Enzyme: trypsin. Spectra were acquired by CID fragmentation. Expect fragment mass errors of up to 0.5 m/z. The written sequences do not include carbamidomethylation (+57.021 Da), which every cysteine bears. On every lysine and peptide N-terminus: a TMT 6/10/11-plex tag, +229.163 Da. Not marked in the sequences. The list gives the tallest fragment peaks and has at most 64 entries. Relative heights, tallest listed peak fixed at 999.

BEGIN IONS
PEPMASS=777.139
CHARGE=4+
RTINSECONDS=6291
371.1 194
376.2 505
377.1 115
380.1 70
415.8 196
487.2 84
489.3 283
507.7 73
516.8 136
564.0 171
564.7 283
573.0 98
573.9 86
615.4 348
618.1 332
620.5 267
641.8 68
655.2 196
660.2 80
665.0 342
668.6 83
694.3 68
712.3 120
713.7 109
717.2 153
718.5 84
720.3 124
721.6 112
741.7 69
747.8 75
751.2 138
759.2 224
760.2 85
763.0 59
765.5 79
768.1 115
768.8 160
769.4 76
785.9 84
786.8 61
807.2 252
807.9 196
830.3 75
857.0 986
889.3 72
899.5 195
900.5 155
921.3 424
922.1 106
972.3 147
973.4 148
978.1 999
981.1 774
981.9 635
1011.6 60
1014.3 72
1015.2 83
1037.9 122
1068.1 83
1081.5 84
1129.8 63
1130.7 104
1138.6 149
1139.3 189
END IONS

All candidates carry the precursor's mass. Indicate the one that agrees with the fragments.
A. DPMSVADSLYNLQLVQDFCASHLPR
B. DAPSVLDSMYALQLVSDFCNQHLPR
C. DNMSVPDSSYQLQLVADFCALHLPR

(A)

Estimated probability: 0.99
Peak identities: 660.2 (b4) | 768.8 (b12++) | 785.9 (y13++) | 830.3 (b6) | 899.5 (y15++) | 921.3 (y24+++) | 981.1 (y16++) | 1037.9 (y17++) | 1081.5 (y18++) | 1129.8 (y19-H2O++) | 1138.6 (y19++)